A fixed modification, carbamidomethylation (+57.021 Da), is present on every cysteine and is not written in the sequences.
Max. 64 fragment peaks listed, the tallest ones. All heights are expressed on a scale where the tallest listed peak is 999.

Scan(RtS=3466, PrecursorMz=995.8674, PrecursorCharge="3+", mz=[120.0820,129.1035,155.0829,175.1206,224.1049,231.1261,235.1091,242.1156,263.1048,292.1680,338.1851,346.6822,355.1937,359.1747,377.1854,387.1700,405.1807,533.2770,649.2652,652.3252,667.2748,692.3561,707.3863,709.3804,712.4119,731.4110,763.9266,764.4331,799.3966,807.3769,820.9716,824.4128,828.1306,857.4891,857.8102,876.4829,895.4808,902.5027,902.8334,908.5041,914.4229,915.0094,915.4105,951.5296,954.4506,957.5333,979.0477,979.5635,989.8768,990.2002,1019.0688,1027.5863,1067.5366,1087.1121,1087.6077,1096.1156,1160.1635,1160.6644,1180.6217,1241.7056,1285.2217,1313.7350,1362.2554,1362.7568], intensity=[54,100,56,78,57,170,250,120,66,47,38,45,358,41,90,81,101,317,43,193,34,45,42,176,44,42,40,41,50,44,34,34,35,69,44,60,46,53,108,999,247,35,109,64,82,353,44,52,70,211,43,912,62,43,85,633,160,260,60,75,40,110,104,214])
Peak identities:
120.0820	imm(F)
155.0829	PG internal
175.1206	y1
224.1049	PGS-H2O internal
235.1091	a2
242.1156	PGS internal
263.1048	b2
292.1680	YK internal
338.1851	y2
346.6822	y5-NH3^2
355.1937	y5^2
405.1807	PGSY internal
533.2770	PGSYK internal
649.2652	b6-H2O
667.2748	b6
692.3561	y5-NH3
709.3804	y5
712.4119	y11^2
807.3769	y6-NH3
824.4128	y6
908.5041	y22^3
914.4229	b8-H2O
915.0094	y14^2
915.4105	b8-NH3
951.5296	b16^2
954.4506	y7-NH3
990.2002	precursor-NH3^3
1019.0688	y16-NH3^2
1027.5863	y16^2
1067.5366	y8-NH3
1087.1121	y17-H2O^2
1087.6077	y17-NH3^2
1096.1156	y17^2
1160.1635	y18^2
1160.6644	y18^2 13C
1180.6217	y9-NH3
1241.7056	y19^2
1285.2217	y20^2
1313.7350	y21^2
1362.2554	y22^2
1362.7568	y22^2 13C
Candidates, best first:
  DFPGSYKHPKYLELILLFDQSRYR: almost certain
PTMs: none
Formula: C141H209N35O37
Monoisotopic mass: 2984.5549 Da
Matched intensity: 78%
Bonds covered: 14 of 23
Organism: Homo sapiens
Observed mass: 2984.580 Da

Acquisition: The sample is from Homo sapiens. Proteolytic enzyme: trypsin. Fragmentation: HCD.